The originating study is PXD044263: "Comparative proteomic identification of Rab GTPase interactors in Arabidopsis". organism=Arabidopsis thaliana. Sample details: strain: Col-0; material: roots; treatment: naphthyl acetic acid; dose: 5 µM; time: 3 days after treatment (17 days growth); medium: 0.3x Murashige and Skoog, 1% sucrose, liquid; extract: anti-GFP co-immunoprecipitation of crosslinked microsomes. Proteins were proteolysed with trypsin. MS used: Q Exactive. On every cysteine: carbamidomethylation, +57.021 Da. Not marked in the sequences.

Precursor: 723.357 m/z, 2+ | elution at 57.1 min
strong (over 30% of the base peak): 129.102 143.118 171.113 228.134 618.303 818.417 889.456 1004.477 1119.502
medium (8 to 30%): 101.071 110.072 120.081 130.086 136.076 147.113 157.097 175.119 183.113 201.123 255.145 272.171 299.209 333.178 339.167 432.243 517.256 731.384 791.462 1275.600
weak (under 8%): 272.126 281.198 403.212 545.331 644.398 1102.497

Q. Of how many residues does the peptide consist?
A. 14 amino acid residues.

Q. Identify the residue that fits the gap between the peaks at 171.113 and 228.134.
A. Taking the difference yields 57.021, in agreement with glycine (G), residue mass 57.021.

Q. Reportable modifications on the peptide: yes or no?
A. Nope.

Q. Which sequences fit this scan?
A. GLGVDDASLTNMPR
Estimated probability: 0.99

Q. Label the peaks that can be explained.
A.
- internal GV-CO, 129.102
- a2, 143.118
- internal GV, 157.097
- b2, 171.113
- y1, 175.119
- internal SL-H2O, 183.113
- internal SL, 201.123
- b3, 228.134
- y2-NH3, 255.145
- internal GVD, 272.126
- y2, 272.171
- y3, 403.212
- y4, 517.256
- y5, 618.303
- y6, 731.384
- y7, 818.417
- y8, 889.456
- y9, 1004.477
- y10, 1119.502
- y12, 1275.600